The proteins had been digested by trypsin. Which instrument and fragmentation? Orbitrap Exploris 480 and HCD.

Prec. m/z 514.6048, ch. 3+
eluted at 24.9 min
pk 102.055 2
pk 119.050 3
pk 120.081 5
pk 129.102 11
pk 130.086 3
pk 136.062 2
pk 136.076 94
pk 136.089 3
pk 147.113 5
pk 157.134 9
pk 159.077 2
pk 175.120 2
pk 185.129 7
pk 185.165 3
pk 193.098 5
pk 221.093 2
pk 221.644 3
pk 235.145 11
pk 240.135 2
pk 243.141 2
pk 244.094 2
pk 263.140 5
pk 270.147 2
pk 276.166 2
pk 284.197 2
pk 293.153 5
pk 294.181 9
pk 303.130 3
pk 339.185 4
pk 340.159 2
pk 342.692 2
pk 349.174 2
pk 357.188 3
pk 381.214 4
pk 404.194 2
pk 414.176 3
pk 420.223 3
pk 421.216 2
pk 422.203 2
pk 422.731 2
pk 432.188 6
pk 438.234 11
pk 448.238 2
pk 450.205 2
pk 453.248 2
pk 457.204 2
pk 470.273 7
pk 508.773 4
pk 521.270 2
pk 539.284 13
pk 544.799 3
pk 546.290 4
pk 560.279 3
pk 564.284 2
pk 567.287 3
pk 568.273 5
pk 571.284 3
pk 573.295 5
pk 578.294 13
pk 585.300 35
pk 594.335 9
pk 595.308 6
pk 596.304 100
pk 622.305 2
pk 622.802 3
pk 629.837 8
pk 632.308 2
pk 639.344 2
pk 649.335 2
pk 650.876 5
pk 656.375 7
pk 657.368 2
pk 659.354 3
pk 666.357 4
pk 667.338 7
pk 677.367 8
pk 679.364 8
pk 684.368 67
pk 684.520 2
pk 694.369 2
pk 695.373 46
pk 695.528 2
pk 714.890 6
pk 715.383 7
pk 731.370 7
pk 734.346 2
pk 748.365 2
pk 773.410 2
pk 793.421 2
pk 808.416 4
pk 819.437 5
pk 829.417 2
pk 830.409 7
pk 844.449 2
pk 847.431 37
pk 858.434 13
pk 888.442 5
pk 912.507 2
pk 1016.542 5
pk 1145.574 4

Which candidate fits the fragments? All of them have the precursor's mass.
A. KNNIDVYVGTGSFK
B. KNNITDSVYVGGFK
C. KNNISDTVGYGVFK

Which one? A, KNNIDVYVGTGSFK. b and y ions matched: 16 for A, 6 for B and 5 for C.

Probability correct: 99%
Peak labels: {"Imm-F": 120.081, "y1-H2O": 129.102, "y1-NH3": 130.086, "Imm-Y": 136.076, "y1": 147.113, "int GT": 159.077, "int VY-CO": 235.145, "int VY": 263.140, "y5²⁺": 270.147, "b5²⁺": 293.153, "y2": 294.181, "int GTGS": 303.130, "y7-H2O²⁺": 339.185, "b3-NH3": 340.159, "b6²⁺": 342.692, "b3": 357.188, "y3": 381.214, "y4-H2O": 420.223, "y4": 438.234, "b4-NH3": 453.248, "int NNID": 457.204, "b4": 470.273, "y5-H2O": 521.270, "y5": 539.284, "b5-H2O": 567.287, "b5-NH3": 568.273, "y6-H2O": 578.294, "b5": 585.300, "y6": 596.304, "a6": 656.375, "b6-H2O": 666.357, "b6-NH3": 667.338, "y7-H2O": 677.367, "b6": 684.368, "y7": 695.373, "a7": 819.437, "b7-H2O": 829.417, "b7-NH3": 830.409, "b7": 847.431, "y8": 858.434}
Looks chimeric with: IAVIEKDNIELER (3+, m/z 514.62): y1 175.120, b2 185.129, b3 284.197, y4 546.290, y7 888.442, y8 1016.542, y9 1145.574